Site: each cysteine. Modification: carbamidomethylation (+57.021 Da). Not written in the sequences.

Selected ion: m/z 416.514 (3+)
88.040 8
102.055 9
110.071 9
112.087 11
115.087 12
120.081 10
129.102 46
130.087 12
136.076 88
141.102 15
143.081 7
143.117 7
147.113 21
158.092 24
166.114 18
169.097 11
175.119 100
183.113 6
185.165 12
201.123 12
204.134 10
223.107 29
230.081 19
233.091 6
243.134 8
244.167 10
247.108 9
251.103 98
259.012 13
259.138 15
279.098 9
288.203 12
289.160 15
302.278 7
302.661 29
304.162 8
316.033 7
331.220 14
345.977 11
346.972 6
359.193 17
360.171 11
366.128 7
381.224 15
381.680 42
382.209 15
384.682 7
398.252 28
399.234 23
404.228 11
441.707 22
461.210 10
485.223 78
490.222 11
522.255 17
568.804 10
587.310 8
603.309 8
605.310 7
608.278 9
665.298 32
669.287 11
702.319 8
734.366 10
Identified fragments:
y1 175.119
a2 251.103
Imm-Y 136.076
y8^2 485.223
y5^2 302.661
y1-NH3 158.092
y7^2 441.707
y2^2 166.114
y2 331.220
Imm-R-NH3 112.087
y6^2 360.171
b2 279.098
a1 88.040
y6-NH3 702.319
b3 366.128
Leading candidate: DYSYDASDRR
Est. probability: 0.99
Modifications: none | Molecular formula: C51H74N16O21 | Theoretical neutral mass: 1246.5214 Da | Share of listed intensity explained: 44% | Backbone bonds with an ion: 6 of 9 | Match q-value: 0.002 | From protein: Uncharacterized protein (Esi_0046_0088, D7G1X6) | Measured neutral mass: 1246.520 Da | Order taken from the database: D1-Y2, A6-D8

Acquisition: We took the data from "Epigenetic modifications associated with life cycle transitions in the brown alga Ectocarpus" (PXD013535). Biological source: Ectocarpus siliculosus. The sample: strain: Ec32; material: histones from isolated nuclei; extract: acid-extracted histones, SDS-PAGE gel band, protease digest. Protease used: trypsin. Fragmentation: HCD; instrument: Q Exactive HF-X.